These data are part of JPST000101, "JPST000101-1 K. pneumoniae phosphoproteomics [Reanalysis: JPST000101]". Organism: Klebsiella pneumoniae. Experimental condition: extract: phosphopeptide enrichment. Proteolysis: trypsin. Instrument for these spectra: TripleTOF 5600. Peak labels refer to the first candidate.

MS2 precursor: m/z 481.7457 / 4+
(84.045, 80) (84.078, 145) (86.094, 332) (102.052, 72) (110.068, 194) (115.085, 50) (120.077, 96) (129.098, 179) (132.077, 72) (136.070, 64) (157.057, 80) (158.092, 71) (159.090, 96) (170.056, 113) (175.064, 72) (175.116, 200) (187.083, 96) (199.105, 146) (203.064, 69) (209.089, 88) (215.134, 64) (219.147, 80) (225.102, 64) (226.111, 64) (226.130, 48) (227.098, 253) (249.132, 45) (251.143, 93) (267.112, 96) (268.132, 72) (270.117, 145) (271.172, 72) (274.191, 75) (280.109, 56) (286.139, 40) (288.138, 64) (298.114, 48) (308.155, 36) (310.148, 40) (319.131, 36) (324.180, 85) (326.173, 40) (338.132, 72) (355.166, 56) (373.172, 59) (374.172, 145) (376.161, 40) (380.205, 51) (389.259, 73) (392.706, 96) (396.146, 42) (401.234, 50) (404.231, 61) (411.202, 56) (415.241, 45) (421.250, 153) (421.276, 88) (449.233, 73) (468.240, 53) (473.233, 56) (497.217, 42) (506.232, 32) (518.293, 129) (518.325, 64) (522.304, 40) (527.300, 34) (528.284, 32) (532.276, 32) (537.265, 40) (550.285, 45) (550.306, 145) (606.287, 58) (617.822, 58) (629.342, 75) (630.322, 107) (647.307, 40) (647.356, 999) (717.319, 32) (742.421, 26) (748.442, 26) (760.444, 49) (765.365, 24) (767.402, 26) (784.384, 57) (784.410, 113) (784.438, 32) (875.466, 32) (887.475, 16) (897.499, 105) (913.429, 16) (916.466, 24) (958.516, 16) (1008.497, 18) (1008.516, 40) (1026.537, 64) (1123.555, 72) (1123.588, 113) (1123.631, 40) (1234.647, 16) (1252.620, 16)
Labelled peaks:
mz,ion
84.045,imm. E-H2O
86.094,imm. L/I
158.092,y1-NH3
159.090,imm. W
175.116,y1
271.172,y2-NH3
288.138,a2
298.114,b2-H2O
392.706,y6++
411.202,b3-H2O
518.293,y4
630.322,y5-NH3
784.384,y6
1008.516,y8-H2O
1026.537,y8
1123.588,y9
1252.620,y10
Shortlist:
- EWLDKEPELHEETLR (highly likely, 90%)
Modified residues: none
Calculated monoisotopic mass: 1922.9374 Da
Precursor error: +8.5 ppm
Intensity explained: 20%
Bond coverage: 6 of 14
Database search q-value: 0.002
Organism: Klebsiella pneumoniae